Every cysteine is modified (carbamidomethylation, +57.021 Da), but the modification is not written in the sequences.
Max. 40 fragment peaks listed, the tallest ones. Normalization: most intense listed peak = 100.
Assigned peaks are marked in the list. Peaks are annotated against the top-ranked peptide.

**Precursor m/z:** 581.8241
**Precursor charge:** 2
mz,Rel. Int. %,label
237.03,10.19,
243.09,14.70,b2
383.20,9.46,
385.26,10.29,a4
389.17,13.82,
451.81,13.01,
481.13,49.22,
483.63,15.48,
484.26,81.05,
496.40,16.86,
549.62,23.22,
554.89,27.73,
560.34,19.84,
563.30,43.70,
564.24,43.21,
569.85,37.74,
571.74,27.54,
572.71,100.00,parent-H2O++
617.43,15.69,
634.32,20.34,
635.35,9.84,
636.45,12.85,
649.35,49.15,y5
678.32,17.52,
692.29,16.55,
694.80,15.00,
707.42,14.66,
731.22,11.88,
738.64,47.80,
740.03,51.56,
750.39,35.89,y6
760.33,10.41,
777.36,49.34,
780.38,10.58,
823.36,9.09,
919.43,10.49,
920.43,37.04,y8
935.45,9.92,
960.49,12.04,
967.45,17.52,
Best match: IEGLTPEEIR(+6), leaning, 70%; or something unlisted, doubtful, 30%
Measured neutral mass: 1161.634 Da

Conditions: The sample was obtained from Homo sapiens. Conditions of this sample: strain: Flp-In T-REx 293; material: cells; time: 3 h induction. The proteins underwent trypsin digestion. The instrument used was LTQ Orbitrap Elite. MS2 resolution: low (0.5 m/z tolerance).